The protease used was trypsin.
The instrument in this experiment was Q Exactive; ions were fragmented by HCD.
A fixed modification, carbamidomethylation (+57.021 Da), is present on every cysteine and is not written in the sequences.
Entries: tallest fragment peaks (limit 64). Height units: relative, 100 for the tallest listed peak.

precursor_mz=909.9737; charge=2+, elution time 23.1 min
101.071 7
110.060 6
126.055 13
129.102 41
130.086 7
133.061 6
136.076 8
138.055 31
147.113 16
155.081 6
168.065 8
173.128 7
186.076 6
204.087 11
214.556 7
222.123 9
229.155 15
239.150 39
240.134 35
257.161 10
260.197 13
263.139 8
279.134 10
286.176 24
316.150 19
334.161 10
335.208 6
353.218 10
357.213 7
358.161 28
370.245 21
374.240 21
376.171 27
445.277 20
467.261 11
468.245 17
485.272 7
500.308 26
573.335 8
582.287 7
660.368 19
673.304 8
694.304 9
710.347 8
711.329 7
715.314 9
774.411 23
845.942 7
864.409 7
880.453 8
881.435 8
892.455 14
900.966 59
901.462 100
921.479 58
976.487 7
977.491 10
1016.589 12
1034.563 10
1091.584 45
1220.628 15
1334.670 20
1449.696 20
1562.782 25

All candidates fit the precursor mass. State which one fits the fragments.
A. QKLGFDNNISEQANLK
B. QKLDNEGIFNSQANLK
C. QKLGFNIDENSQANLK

Answer: B
For the b and y ions, the match counts are 10 for A, 18 for B and 12 for C.

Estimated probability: 99%
Fragment assignments: parent-NH3²⁺ 901.462, parent-H2O²⁺ 900.966, y8 921.479, y10 1091.584, y1-H2O 129.102, b2-H2O 239.150, b2-NH3 240.134, y14 1562.782, y7 774.411, y3 374.240, b3 370.245, y4 445.277, y13 1449.696, y12 1334.670, y6 660.368, b4-NH3 468.245, y1 147.113, y11 1220.628, y2 260.197, b4-H2O 467.261, b3-NH3 353.218, y9 1034.563, b2 257.161, b8-H2O 880.453, b6-H2O 710.347, b8-NH3 881.435, y5 573.335, b6-NH3 711.329, y15²⁺ 845.942, y3-NH3 357.213, b4 485.272, y1-NH3 130.086, a1 101.071, b5-NH3 582.287